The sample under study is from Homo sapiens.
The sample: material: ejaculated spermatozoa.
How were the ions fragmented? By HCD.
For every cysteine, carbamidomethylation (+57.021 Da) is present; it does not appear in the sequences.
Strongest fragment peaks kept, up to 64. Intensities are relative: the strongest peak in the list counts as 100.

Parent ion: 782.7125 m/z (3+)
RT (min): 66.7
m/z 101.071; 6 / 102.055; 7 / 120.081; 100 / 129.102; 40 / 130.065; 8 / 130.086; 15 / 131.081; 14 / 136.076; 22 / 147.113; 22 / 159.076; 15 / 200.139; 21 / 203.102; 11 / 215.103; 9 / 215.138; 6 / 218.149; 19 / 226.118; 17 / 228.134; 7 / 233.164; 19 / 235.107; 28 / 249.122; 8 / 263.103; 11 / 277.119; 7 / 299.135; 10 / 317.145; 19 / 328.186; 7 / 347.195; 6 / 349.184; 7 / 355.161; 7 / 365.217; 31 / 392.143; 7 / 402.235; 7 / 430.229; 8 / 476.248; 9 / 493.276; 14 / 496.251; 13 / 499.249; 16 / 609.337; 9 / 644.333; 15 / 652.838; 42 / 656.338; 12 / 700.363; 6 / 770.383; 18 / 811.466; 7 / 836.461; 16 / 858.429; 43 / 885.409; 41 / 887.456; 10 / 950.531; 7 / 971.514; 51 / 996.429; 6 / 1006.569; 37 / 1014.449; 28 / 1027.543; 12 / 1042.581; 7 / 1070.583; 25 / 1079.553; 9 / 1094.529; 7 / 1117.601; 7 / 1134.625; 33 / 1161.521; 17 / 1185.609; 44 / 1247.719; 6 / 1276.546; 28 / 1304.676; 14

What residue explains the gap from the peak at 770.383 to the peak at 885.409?
Delta = 115.026; match: aspartate (D) (residue mass 115.027).

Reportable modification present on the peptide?
No.

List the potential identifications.
#1 GTSELRVDLVDFEDNYQFAK [secure]

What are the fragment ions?
120.081 immonium F | 971.514 b9 | 1185.609 b11 | 858.429 b8 | 885.409 y7 | 129.102 y1-18 | 365.217 y3 | 1276.546 y10 | 1014.449 y8 | 235.107 DF-28 internal | 1070.583 b10 | 136.076 immonium Y | 147.113 y1 | 200.139 y2-18 | 218.149 y2 | 770.383 y6 | 1161.521 y9 | 130.086 y1-17 | 644.333 b6 | 159.076 b2 | 493.276 y4 | 131.081 a2 | 656.338 y5 | 263.103 DF internal | 476.248 y4-17 | 215.103 VD internal | 249.122 FE-28 internal | 102.055 immonium E | 1042.581 a10 | 392.143 DFE internal | 328.186 VDL internal | 277.119 FE internal | 1094.529 y18^2 | 101.071 immonium Q

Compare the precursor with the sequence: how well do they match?
Calculation gives m/z 782.7131, hence an error of -0.8 ppm.

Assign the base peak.
The signal at m/z 120.081 corresponds to immonium F, namely the immonium ion of phenylalanine.

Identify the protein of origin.
Ficolin-2 (FCN2, Q15485), residues 187 to 206.

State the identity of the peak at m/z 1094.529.
It is y18^2 at m/z 1094.529: the last 18 residues (SELRVDLVDFEDNYQFAK), charge 2+.